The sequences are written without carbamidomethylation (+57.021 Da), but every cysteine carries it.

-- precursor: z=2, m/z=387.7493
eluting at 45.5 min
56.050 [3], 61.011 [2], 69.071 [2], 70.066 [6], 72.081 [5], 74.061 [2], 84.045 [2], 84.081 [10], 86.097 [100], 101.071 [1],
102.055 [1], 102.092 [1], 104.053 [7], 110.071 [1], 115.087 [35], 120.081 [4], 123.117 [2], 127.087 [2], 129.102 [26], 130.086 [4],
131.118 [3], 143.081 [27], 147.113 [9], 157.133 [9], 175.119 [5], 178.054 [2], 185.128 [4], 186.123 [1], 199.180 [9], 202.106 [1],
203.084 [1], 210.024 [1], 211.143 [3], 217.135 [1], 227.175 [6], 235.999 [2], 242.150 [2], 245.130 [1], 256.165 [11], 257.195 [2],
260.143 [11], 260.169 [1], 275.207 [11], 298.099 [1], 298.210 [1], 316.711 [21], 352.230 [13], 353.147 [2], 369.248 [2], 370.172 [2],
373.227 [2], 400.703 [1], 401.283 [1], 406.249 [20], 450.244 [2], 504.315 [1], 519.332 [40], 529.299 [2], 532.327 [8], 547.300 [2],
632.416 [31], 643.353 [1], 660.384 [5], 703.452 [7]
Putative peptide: AAIIMKK - 99%
Modified residues: none
Molecular formula: C35H67N9O8S
Calculated mass: 773.4833 Da
Error: +0.9 ppm
Share of listed intensity explained: 83%
Bonds covered: 6 of 6
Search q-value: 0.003
Source protein: Double-stranded RNA-specific adenosine deaminase (ADAR, P55265)
Protein positions: 870-876
Taxon: Homo sapiens
Observed mass: 773.484 Da
Termini: one end was not made by the enzyme
Fragment ions:
- imm(K-NH3), 84.081
- imm(L/I), 86.097
- imm(M), 104.053
- a2+, 115.087
- y1-H2O+, 129.102
- y1-NH3+, 130.086
- b2+, 143.081
- y1+, 147.113
- int(AI-CO), 157.133
- int(AI), 185.128
- int(II-CO), 199.180
- int(IM-CO), 217.135
- int(II), 227.175
- int(IM), 245.130
- b3+, 256.165
- y2-H2O+, 257.195
- int(MK), 260.143
- y4++, 260.169
- y2+, 275.207
- int(AII), 298.210
- y5++, 316.711
- y6++, 352.230
- b4+, 369.248
- int(IMK), 373.227
- y3+, 406.249
- y4+, 519.332
- y5+, 632.416
- y6+, 703.452

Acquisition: This one is from Homo sapiens. Sample conditions: strain: HEK-293T; material: cells. Proteolytic enzyme: trypsin. For these measurements the instrument was Q Exactive and fragmentation was done by HCD.